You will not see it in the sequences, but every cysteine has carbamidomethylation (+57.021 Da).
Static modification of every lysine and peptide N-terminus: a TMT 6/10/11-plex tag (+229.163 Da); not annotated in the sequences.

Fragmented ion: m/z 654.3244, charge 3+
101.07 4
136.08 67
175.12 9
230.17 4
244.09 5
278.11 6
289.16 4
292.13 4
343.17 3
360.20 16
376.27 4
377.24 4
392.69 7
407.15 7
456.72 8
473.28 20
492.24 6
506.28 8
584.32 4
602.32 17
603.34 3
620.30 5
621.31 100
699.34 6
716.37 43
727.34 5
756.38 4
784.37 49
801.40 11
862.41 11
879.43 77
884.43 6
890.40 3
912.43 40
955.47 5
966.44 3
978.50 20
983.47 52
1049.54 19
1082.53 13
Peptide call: FEDYQAVYNEIANR
Estimated probability: 0.99
Chemical formula: C85[13C]4H130N21[15N]O28
Precursor error: -0.8 ppm
Intensity explained: 92%
Backbone bonds with an ion: 13 of 13
Source protein: Peroxidase (CTHT_0054130, G0SBM7)
Residues: 81-94
Taxon: Chaetomium thermophilum
Measured neutral mass: 1959.951 Da
Order not fixed by the main ion series: none
Fragment ions: y1 +R at 175.12, y2 +N at 289.16, y3 +A at 360.20, y4 +I at 473.28, y5 +E at 602.32, y6 +N at 716.37, y7 +Y at 879.43, y8 +V at 978.50, y9 +A at 1049.54, b1 +F at 377.24, b2 +E at 506.28, b3 +D at 621.31, b4 +Y at 784.37, b5 +Q at 912.43, b6 +A at 983.47, b7 +V at 1082.53, y3-NH3 at 343.17, y5-H2O at 584.32, y6-NH3 at 699.34, y7-NH3 at 862.41, b6-NH3 at 966.44, a4 at 756.38, a5 at 884.43, a6 at 955.47, int NE at 244.09, int YN at 278.11, int YQ at 292.13, int DYQ at 407.15, imm Q at 101.07, imm Y at 136.08, intact tag at 230.17

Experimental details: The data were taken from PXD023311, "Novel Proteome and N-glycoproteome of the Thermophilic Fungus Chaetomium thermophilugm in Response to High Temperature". Organism(s): Thermochaetoides thermophila. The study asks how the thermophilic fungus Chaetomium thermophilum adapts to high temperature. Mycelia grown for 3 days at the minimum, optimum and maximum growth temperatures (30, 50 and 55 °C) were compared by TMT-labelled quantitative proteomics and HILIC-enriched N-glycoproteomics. Sample conditions: strain: CGMCC 3.17990; material: mycelium; medium: CCM medium; time: 3 days growth; temperature: 30, 50 and 55 °C mixed in one TMT set; fraction: 17. Proteins were proteolysed with trypsin. Acquisition: HCD on Q Exactive Plus.